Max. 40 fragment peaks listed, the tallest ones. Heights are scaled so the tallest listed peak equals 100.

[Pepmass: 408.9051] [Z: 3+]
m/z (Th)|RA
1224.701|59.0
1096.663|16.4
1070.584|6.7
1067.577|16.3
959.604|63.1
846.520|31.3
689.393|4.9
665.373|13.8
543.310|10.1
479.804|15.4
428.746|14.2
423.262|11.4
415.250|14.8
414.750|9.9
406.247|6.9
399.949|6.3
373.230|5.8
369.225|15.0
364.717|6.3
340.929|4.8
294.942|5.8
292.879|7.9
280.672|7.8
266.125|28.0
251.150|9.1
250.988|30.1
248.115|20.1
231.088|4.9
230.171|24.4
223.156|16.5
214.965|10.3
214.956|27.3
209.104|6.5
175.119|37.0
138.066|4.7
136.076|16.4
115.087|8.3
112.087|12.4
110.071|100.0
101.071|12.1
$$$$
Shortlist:
#1 [+229.1629]-SSRPAQPPR (probable, 90%)
Modified residues: a TMT 6/10/11-plex tag on the N-terminus; Formula: C49[13C]4H90N17[15N]O15; Bonds covered: 4 of 8; Organism: Homo sapiens; Order taken from the database: S1-R3, P4-A5
Peak assignments:
m/z 101.071: imm(Q)
m/z 112.087: imm(R-NH3)
m/z 175.119: y1
m/z 230.171: whole tag
m/z 280.672: b3(2+)
m/z 364.717: b5(2+)
m/z 369.225: y3
m/z 428.746: b6(2+)
m/z 543.310: b3-NH3
m/z 665.373: y6
m/z 1224.701: parent

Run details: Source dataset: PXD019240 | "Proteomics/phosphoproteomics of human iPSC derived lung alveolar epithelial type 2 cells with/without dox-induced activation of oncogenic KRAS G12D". Source species: Homo sapiens. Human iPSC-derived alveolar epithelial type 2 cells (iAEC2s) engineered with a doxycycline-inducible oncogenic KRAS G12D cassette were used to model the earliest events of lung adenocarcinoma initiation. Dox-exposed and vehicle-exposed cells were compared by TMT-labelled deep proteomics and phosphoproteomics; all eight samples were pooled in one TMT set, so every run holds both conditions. The sample: strain: iPSC line with NKX2-1 GFP and SFTPC tdTomato reporters; material: iPSC-derived alveolar epithelial type 2 cells; genotype: doxycycline-inducible KRAS G12D in AAVS1; extract: whole proteome; tmt mix: doxycycline vs vehicle. The proteins were cleaved with trypsin. Analysis was carried out on Q Exactive HF-X. Charge deconvolution was applied to those fragments whose charge was readable.